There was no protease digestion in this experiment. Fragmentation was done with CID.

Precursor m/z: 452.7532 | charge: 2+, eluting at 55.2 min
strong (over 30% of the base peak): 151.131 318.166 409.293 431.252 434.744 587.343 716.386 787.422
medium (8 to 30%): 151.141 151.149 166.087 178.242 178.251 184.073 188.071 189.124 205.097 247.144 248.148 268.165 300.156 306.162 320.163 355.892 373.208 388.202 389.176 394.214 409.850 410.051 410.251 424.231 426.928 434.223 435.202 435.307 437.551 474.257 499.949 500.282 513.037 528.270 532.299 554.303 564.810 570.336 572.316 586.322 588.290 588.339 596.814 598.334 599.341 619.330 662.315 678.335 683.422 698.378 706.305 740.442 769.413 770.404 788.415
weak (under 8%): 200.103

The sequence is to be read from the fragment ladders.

With m/z 452.7532 and charge 2+, the precursor has a neutral mass of 903.492 Da.

y ladder from the C-terminus, baseline water + proton = 19.018:
y2 189.124: +170.106 = perhaps A + V, or G + L/I (order unknown)
y3 318.166: +129.042 = E
y4 431.252: +113.086 = L/I
y5 532.299: +101.047 = T
y6 619.330: +87.031 = S
Between the last y ion and the whole peptide (MH+): 285.17 = an unresolved gap

b series from the N-terminal end, starting value H+ (1.007):
b? 373.208: +372.201 = an unresolved gap
b? 474.257: +101.049 = T
b? 587.343: +113.086 = L/I
b? 716.386: +129.043 = E
b? 787.422: +71.036 = A
From the final b ion to the full peptide (MH+, water subtracted): 99.07 = V

Result: {285.17}STLEAV, incomplete where a mass is shown. L is written for L/I.

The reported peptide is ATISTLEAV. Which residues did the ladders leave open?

ATI weighs 285.169, for the gap of 285.17.
Peptide mass: 903.491 Da (calculated).

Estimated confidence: 99%
Assignments: b8 at 787.422, b7 at 716.386, b6 at 587.343, y4 at 431.252, y3 at 318.166, y2 at 189.124, y3-H2O at 300.156, y6 at 619.330, b5 at 474.257, b8-H2O at 769.413, b4 at 373.208, b7-H2O at 698.378, y5 at 532.299, b3-H2O at 268.165